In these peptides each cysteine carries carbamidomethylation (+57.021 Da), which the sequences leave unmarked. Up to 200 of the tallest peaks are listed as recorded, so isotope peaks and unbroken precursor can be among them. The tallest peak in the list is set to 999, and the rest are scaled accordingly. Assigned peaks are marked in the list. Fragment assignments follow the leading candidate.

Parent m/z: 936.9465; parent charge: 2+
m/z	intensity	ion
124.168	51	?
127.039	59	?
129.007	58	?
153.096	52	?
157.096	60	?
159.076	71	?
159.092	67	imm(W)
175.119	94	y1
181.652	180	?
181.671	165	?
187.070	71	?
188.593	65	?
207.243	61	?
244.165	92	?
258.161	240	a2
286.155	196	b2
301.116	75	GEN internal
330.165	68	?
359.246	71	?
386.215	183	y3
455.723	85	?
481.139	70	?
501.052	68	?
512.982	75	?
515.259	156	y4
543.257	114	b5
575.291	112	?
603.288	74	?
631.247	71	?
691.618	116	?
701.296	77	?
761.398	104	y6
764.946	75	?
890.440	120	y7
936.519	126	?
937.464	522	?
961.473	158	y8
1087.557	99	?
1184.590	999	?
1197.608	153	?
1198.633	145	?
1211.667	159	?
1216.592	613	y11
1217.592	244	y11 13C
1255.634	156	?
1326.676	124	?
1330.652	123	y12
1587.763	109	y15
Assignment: WVAGENPSAAEFVEPNR, probability 99%
Calculated monoisotopic mass: 1871.8802 Da; Error: -0.9 ppm; Matched intensity: 37%; Source protein: Bifunctional AAC/APH (Rv3225c, O05841); Observed mass: 1871.878 Da

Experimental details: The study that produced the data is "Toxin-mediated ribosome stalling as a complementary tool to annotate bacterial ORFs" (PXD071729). The sample derives from Mycobacterium tuberculosis H37Rv. The digest was prepared with trypsin. Instrument: Orbitrap Eclipse.